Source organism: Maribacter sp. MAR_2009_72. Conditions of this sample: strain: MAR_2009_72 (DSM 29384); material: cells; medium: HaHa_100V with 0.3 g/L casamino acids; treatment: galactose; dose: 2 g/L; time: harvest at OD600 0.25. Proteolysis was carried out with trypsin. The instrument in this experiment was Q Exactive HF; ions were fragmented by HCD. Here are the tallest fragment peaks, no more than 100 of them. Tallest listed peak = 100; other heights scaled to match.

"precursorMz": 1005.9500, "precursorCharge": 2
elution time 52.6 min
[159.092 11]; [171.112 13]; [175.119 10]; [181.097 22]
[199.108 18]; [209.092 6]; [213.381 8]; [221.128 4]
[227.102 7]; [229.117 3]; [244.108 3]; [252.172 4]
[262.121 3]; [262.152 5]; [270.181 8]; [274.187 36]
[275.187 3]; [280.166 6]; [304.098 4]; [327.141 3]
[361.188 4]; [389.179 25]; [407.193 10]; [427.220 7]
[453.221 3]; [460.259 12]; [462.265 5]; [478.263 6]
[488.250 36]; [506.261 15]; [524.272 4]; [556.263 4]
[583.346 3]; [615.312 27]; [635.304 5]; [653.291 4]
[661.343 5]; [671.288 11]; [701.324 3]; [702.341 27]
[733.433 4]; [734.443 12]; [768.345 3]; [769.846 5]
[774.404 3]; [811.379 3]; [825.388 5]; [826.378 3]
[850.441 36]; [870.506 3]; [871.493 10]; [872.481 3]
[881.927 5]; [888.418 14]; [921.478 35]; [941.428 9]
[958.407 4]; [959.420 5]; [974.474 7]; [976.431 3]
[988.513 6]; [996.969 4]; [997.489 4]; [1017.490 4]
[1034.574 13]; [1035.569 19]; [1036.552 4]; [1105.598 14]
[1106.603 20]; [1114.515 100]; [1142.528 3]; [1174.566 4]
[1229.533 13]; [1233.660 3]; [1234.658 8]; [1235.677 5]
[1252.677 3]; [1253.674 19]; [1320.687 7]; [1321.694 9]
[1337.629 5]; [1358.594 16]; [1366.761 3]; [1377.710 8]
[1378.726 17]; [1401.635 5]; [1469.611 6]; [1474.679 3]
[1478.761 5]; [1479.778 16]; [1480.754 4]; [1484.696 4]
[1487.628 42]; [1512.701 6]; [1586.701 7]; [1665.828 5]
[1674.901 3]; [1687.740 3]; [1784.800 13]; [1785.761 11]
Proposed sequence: EPPTVEEDPEWSPEDVR
Posterior probability: 99%
Modifications: none
Chemical formula: C87H127N21O34
Calculated mass: 2009.8854 Da
Intensity explained: 42%
Backbone bonds with an ion: 13 of 16
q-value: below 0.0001
Matched peaks: 159.092 [W immonium], 175.119 [y1], 199.108 [a2], 209.092 [b2-H2O], 227.102 [b2], 229.117 [internal-VE], 274.187 [y2], 407.193 [b4-H2O], 427.220 [internal-PTVE], 506.261 [b5-H2O], 524.272 [b5], 556.263 [internal-PTVEE], 615.312 [y5], 635.304 [b6-H2O], 671.288 [y11-NH3 2+], 702.341 [y6], 888.418 [y7], 941.428 [y16 2+], 976.431 [b9-H2O], 1114.515 [y9], 1229.533 [y10], 1358.594 [y11], 1469.611 [y12-H2O], 1487.628 [y12], 1586.701 [y13], 1687.740 [y14], 1784.800 [y15]